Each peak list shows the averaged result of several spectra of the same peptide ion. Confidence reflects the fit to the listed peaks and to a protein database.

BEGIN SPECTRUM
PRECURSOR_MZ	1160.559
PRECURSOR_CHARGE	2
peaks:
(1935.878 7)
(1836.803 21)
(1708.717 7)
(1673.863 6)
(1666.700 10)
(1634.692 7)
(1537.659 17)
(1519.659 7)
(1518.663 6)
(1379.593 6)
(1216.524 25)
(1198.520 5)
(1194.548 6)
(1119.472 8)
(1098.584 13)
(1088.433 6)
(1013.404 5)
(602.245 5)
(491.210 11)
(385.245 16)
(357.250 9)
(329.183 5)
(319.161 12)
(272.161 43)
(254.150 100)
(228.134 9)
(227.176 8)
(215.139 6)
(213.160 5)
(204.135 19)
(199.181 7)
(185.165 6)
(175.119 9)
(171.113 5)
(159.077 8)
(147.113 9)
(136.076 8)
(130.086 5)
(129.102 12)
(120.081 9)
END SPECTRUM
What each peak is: 147.113: y1 +K; 204.135: y2 +G; 319.161: y3 +D; 1119.472: y10; 1216.524: y11 +P; 1379.593: y12 +Y; 1537.659: y14 +GT; 1666.700: y15 +E; 1836.803: y17 +GL; 1935.878: y18 +V; 159.077: b2 +GT; 272.161: b3 +L; 385.245: b4 +L; 129.102: y1-H2O; 130.086: y1-NH3; 1198.520: y11-H2O; 1519.659: y14-H2O; 254.150: b3-H2O; 357.250: a4; 171.113: internal GL; 185.165: internal LV-CO; 199.181: internal LL-CO; 213.160: internal LV; 215.139: internal TL; 227.176: internal LL; 120.081: imm F; 136.076: imm Y
Matches: {"GTLLVGLEGTYPPFSFQGDDGK, carrying a sodium ion in place of a proton (+21.982 Da) at an undetermined site": 0.99}

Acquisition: Sample: Escherichia coli. Fragmentation | HCD.